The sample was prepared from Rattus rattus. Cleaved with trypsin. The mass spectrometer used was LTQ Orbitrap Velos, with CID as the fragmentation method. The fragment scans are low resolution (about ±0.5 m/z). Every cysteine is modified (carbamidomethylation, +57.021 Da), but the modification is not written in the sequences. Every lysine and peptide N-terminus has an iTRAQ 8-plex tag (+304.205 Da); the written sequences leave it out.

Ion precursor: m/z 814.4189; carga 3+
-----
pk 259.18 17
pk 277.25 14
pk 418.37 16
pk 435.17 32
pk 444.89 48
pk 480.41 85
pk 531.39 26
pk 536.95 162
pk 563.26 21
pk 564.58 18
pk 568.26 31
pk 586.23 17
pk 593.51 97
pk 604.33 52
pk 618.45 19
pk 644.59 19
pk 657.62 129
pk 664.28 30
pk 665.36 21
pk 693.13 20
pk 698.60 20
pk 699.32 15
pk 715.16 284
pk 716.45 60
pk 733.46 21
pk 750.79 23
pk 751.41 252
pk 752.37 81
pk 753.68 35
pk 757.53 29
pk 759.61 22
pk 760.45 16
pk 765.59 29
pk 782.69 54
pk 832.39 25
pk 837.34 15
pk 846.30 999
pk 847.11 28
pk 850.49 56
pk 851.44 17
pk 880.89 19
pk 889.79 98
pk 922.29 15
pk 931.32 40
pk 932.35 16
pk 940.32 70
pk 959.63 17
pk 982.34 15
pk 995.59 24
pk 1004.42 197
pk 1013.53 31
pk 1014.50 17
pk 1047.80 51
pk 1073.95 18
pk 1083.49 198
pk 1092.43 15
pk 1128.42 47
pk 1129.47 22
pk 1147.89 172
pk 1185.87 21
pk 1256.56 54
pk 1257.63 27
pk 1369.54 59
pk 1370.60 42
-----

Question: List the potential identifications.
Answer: {"RAEVQALLQDYVSTQSAEE": 0.99}

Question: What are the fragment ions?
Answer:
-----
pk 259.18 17 unassigned
pk 277.25 14 unassigned
pk 418.37 16 unassigned
pk 435.17 32 y(4)
pk 444.89 48 b(5)++
pk 480.41 85 b(6)++
pk 531.39 26 unassigned
pk 536.95 162 b(7)++
pk 563.26 21 y(5)
pk 564.58 18 unassigned
pk 568.26 31 unassigned
pk 586.23 17 unassigned
pk 593.51 97 b(8)++
pk 604.33 52 unassigned
pk 618.45 19 unassigned
pk 644.59 19 unassigned
pk 657.62 129 b(9)++
pk 664.28 30 y(6)
pk 665.36 21 unassigned
pk 693.13 20 unassigned
pk 698.60 20 unassigned
pk 699.32 15 unassigned
pk 715.16 284 b(10)++
pk 716.45 60 unassigned
pk 733.46 21 unassigned
pk 750.79 23 unassigned
pk 751.41 252 y(7)
pk 752.37 81 y(7) iso1
pk 753.68 35 unassigned
pk 757.53 29 unassigned
pk 759.61 22 unassigned
pk 760.45 16 unassigned
pk 765.59 29 unassigned
pk 782.69 54 unassigned
pk 832.39 25 unassigned
pk 837.34 15 unassigned
pk 846.30 999 b(12)++
pk 847.11 28 unassigned
pk 850.49 56 y(8)
pk 851.44 17 y(8) iso1
pk 880.89 19 unassigned
pk 889.79 98 b(13)++
pk 922.29 15 unassigned
pk 931.32 40 unassigned
pk 932.35 16 unassigned
pk 940.32 70 b(14)++
pk 959.63 17 unassigned
pk 982.34 15 unassigned
pk 995.59 24 unassigned
pk 1004.42 197 b(15)++
pk 1013.53 31 y(9)
pk 1014.50 17 y(9) iso1
pk 1047.80 51 b(16)++
pk 1073.95 18 unassigned
pk 1083.49 198 b(17)++
pk 1092.43 15 unassigned
pk 1128.42 47 y(10)
pk 1129.47 22 y(10) iso1
pk 1147.89 172 b(18)++
pk 1185.87 21 b(8)
pk 1256.56 54 y(11)
pk 1257.63 27 y(11) iso1
pk 1369.54 59 y(12)
pk 1370.60 42 y(12) iso1
-----

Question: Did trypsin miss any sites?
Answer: Yes, 1; the enzyme did not cut after R1.

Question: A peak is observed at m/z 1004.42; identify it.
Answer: m/z: 1004.42 | Ion: b(15)++ | Description: the first 15 residues (RAEVQALLQDYVSTQ), charge 2+

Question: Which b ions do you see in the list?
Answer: b5, b6, b7, b8, b9, b10, b12, b13, b14, b15, b16, b17 and b18.

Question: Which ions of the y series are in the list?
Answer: y4, y5, y6, y7, y8, y9, y10, y11 and y12.